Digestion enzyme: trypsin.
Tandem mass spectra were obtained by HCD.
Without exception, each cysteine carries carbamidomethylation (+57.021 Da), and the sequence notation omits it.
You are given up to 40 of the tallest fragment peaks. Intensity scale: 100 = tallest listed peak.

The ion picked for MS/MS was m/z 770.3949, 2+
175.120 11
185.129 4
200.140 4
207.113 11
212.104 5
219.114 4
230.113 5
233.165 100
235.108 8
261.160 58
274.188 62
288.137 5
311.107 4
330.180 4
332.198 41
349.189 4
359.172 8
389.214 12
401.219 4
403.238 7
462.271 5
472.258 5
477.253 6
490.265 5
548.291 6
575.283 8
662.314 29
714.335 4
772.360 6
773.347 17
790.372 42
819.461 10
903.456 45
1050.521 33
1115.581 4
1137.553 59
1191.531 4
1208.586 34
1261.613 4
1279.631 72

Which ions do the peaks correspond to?
175.12 is y1, 274.19 is y2, 389.21 is y3, 575.28 is y5, 662.31 is y6, 790.37 is y7, 903.46 is y8, 1050.52 is y9, 1137.55 is y10, 1208.59 is y11, 1279.63 is y12, 261.16 is b2, 332.20 is b3, 403.24 is b4, 490.27 is b5, 772.36 is y7-H2O, 773.35 is y7-NH3, 1261.61 is y12-H2O, 472.26 is b5-H2O, 233.17 is a2, 462.27 is a5, 185.13 is internal IA, 207.11 is internal SF-CO, 212.10 is internal AAS-H2O, 230.11 is internal AAS, 235.11 is internal SF

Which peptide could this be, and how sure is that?
  FIAASFIQSADDVR [firm, 99%]

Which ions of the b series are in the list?
b2, b3, b4 and b5.